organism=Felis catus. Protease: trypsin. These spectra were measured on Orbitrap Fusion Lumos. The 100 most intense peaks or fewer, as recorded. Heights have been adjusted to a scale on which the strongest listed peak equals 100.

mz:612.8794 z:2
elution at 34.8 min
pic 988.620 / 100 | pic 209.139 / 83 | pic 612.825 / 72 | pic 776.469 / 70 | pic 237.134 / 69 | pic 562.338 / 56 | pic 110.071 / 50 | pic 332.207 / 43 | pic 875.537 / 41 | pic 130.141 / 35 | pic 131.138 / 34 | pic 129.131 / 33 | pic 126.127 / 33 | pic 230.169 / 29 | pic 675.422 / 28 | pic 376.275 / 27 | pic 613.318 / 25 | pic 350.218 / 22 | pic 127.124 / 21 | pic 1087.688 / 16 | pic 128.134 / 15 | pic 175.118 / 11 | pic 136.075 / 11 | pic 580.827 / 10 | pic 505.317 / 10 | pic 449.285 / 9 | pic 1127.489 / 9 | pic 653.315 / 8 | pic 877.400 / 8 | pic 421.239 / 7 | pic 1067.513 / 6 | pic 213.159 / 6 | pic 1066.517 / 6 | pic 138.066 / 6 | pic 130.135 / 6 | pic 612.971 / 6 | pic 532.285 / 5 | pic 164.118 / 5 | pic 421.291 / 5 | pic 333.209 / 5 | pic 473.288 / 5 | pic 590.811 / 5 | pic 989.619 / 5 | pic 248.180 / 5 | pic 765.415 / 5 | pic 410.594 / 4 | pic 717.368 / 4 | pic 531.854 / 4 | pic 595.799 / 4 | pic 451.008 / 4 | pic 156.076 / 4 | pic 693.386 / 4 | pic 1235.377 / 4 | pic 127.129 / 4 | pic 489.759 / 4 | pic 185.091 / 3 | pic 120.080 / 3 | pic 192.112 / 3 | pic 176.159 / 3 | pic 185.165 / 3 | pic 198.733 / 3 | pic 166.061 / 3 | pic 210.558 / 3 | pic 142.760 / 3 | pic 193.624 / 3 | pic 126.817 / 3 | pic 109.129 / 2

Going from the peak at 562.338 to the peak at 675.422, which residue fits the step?
A gap of 113.084 fits leucine or isoleucine (L/I), residue mass 113.084.

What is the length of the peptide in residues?
9 residues in total.

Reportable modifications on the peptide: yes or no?
Yes. Modification entry: a TMT 6/10/11-plex tag on K9.

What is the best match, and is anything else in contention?
HVLVTLGEK[TMT6plex] [99%]

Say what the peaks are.
110.071  imm H
126.127  reporter
127.124  reporter
127.129  reporter
128.134  reporter
129.131  reporter
130.135  reporter
130.141  reporter
131.138  reporter
185.165  internal-VL-28
209.139  a2
213.159  internal-VL
230.169  intact tag
237.134  b2
350.218  b3
376.275  y1
421.291  a4
449.285  b4
505.317  y2
562.338  y3
675.422  y4
776.469  y5
875.537  y6
988.620  y7
989.619  y7 isotope
1087.688  y8

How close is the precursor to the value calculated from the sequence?
The error is +0.2 ppm relative to the theoretical m/z of 612.8793.

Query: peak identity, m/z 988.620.
At m/z 988.620: y7, corresponding to the last 7 residues (LVTLGEK), charge 1+.